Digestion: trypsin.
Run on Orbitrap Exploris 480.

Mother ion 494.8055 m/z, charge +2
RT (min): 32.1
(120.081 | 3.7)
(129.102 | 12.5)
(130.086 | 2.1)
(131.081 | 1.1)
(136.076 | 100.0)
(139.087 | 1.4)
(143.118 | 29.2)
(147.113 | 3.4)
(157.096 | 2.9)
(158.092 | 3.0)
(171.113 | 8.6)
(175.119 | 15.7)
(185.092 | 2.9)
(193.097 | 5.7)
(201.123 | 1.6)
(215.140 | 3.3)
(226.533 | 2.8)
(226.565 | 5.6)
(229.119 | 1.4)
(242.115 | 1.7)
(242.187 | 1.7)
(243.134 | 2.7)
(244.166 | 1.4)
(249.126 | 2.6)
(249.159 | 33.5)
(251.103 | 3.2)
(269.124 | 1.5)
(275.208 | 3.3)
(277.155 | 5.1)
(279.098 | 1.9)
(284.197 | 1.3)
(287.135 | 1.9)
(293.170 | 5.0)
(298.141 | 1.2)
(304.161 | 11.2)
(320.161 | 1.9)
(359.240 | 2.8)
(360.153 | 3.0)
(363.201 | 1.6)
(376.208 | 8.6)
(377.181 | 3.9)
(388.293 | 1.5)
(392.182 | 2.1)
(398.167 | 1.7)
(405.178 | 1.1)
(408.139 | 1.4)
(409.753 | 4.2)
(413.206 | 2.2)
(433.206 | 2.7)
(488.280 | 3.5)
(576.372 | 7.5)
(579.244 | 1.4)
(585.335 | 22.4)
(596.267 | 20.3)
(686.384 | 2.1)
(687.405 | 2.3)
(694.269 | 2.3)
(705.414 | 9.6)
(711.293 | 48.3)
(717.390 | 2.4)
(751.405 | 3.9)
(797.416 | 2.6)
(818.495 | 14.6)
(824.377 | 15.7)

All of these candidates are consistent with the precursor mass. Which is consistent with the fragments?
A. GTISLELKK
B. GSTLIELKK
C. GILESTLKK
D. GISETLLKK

GILESTLKK, option C.

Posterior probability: 99%
Fragment ions:
  129.102 y1-18
  130.086 y1-17
  143.118 a2
  147.113 y1
  171.113 b2
  275.208 y2
  284.197 b3
  388.293 y3
  409.753 y7^2
  576.372 y5
  687.405 y6-18
  705.414 y6
  818.495 y7
Probably mixed in: YLDYEER (2+, m/z 494.22): y1 175.119, b2 277.155, y2 304.161, b3 392.182, y3 433.206, y4 596.267, y5 711.293, y6 824.377